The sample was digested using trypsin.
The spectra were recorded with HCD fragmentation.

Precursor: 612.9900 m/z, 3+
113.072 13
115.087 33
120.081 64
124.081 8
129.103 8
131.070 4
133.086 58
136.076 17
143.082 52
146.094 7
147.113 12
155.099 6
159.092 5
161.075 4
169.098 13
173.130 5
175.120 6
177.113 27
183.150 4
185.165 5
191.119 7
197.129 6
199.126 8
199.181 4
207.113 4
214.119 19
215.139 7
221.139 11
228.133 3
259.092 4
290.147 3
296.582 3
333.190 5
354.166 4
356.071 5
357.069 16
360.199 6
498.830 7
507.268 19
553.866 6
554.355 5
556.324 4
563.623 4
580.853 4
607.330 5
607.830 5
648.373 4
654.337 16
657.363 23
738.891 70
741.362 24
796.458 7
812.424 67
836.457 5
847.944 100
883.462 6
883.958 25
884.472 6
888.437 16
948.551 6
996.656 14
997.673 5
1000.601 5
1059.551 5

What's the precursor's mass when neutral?
It is 1835.948 Da, since (m/z − 1.00728) × 3 gives that value.

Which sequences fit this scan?
AAAFYVRGLFSFFQGR 0.99

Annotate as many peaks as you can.
115.087  a2
120.081  F immonium
136.076  Y immonium
143.082  b2
175.120  y1
214.119  b3
360.199  y3
507.268  y4
607.830  y10^2
654.337  y5
657.363  y11^2
738.891  y12^2
741.362  y6
812.424  y13^2
847.944  y14^2
883.462  y15^2
888.437  y7

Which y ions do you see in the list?
y1, y3, y4, y5, y6, y7, y10, y11, y12, y13, y14 and y15.

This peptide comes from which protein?
MAU2 chromatid cohesion factor homolog (MAU2, Q9Y6X3), residues 459 to 474.

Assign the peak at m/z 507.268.
The annotation at m/z 507.268 is y4, which stands for the last 4 residues (FQGR), charge 1+.